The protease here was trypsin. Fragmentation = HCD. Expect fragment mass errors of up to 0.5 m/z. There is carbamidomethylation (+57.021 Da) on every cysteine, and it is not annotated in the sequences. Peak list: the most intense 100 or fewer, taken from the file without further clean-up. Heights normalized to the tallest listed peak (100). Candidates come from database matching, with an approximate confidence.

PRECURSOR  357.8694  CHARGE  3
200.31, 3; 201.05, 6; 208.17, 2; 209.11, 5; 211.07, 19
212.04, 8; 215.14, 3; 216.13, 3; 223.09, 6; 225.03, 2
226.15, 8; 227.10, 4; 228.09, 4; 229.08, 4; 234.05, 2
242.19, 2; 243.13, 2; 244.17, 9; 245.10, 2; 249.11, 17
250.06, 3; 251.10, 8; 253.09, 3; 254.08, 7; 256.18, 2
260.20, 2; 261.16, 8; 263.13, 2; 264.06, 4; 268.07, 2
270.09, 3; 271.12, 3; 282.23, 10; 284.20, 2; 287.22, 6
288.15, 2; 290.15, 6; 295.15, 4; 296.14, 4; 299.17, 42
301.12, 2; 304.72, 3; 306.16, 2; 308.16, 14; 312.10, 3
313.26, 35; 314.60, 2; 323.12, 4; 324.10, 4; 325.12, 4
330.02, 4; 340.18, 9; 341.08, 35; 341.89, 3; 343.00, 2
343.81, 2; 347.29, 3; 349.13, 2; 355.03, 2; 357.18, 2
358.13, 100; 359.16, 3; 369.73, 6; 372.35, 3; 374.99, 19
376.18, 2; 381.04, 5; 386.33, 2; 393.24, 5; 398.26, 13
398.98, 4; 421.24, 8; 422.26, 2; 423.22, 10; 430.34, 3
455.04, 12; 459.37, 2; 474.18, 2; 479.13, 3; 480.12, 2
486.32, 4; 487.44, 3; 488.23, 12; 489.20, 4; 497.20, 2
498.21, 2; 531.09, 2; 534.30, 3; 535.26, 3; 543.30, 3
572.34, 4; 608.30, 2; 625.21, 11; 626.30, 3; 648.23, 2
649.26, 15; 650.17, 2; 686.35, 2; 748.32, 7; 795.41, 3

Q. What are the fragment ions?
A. 261.16 y2 +NK | 374.99 y3 +N | 488.23 y4 +I | 625.21 y5 +H | 313.26 y5^2 | 369.73 y6^2 +L | 795.41 y7 +G | 398.26 y7^2 | 249.11 a2 | 244.17 y2-NH3 or y4^2 | 376.18 y3+i | 489.20 y4+i | 626.30 y5+i

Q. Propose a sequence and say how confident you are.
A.
1. YLGLHINNK | almost certain, 99%

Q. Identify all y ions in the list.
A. y2, y3, y4, y5, y6 and y7.

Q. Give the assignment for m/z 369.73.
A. Peak m/z 369.73 -> y6^2: the last 6 residues (LHINNK), charge 2+.